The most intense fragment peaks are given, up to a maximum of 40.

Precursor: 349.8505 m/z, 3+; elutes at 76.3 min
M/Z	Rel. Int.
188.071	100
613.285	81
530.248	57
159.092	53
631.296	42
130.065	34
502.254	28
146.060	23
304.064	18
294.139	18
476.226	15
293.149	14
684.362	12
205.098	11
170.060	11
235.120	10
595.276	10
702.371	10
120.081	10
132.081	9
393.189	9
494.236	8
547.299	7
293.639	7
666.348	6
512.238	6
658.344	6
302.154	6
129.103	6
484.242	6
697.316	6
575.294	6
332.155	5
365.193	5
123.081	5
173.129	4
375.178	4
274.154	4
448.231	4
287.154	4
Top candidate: HPGTHTVLW, 0.99
PTMs: none
Matched intensity: 46%
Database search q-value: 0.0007
Protein match: Small ribosomal subunit protein bS18m (MRPS18C, Q9Y3D5)
Species: Homo sapiens
Precursor neutral mass: 1046.530 Da
Order taken from the database: H1-P2, G3-T4, V7-L8
Annotated peaks: 159.09 [Imm-W], 205.10 [y1], 235.12 [b2], 365.19 [a4], 375.18 [b4-H2O], 393.19 [b4], 494.24 [int PGTHT], 502.25 [a5], 512.24 [b5-H2O], 530.25 [b5], 613.29 [b6-H2O], 631.30 [b6]

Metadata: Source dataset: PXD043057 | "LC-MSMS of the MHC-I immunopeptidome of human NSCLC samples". Sample species: Homo sapiens. Recorded for this sample: material: lung tumor tissue; clinical group: non-small cell lung carcinoma; extract: MHC class I immunoprecipitation (W6/32), eluted peptides. The analysis was done without digesting the sample with a protease. Data were collected on orbitrap.